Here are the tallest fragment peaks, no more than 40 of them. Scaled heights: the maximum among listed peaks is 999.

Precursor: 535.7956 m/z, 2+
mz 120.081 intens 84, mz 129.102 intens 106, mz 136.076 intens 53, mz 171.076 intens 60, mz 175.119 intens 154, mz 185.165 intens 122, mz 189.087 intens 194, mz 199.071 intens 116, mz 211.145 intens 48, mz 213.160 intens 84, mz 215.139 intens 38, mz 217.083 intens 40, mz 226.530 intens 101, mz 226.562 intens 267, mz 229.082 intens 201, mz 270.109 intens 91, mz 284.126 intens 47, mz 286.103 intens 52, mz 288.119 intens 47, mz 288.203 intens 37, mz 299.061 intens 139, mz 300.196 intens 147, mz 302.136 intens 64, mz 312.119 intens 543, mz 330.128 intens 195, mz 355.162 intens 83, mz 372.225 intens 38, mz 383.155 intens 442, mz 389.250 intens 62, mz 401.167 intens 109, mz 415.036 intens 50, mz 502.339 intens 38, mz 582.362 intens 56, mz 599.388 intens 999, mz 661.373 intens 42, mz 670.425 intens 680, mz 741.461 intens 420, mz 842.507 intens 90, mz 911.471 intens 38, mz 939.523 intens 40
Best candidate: [Acetyl]-ADTAAPITIR
Confidence: 99%
Calculated mass: 1069.5768 Da
Bond coverage: 8 of 9
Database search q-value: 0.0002
Measured neutral mass: 1069.577 Da
Residues whose order the peaks leave open: A1-D2
Peaks accounted for:
175.119	y1
288.203	y2
389.250	y3
502.339	y4
599.388	y5
300.196	y5(2+)
670.425	y6
741.461	y7
842.507	y8
229.082	b2
330.128	b3
401.167	b4
372.225	y3-17
582.362	y5-17
939.523	y9-18
312.119	b3-18
383.155	b4-18
302.136	a3
189.087	int. DT-28
199.071	int. DT-18
211.145	int. PI
215.139	int. IT
217.083	int. DT
270.109	int. DTA-18
288.119	int. DTA

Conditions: Species of origin: Fomitopsis pinicola. Proteins were digested with trypsin. These spectra were measured on Orbitrap Exploris 480.